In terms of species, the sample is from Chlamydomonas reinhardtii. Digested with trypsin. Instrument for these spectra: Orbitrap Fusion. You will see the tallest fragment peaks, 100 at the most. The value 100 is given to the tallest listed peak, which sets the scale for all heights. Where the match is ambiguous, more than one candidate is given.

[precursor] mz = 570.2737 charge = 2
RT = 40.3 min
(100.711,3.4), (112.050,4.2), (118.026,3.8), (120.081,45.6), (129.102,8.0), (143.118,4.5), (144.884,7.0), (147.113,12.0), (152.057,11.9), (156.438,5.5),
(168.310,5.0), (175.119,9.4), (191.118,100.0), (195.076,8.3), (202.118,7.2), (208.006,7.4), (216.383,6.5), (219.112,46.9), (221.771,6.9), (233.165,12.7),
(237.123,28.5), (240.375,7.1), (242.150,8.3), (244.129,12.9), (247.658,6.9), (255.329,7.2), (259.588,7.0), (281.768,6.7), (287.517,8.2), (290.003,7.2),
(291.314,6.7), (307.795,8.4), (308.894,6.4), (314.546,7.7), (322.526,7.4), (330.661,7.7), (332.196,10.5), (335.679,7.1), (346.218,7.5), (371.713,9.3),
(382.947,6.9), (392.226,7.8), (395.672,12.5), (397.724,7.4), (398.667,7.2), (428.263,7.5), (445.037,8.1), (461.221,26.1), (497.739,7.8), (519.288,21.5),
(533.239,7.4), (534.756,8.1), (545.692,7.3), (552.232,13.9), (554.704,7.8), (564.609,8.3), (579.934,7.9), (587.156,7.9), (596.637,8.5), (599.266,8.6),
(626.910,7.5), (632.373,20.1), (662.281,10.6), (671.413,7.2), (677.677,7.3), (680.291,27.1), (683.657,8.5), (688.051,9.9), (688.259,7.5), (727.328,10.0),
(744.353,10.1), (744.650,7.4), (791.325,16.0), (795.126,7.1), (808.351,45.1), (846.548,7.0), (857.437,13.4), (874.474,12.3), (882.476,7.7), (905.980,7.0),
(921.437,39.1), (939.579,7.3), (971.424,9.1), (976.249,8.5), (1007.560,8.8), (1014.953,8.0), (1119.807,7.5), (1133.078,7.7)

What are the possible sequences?
AFLQQM[Oxidation]EEK
How sure: 0.99

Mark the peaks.
147.113: y1
552.232: y4
680.291: y5
808.351: y6
921.437: y7
461.221: y7^2
534.756: y8^2
219.112: b2
332.196: b3
129.102: y1-H2O
662.281: y5-H2O
744.353: y6-CH4SO
791.325: y6-NH3
395.672: y6-H2O^2
857.437: y7-CH4SO
191.118: a2
120.081: Imm-F

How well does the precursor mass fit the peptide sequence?
The calculated m/z is 570.2737, so the error is 0.0 ppm.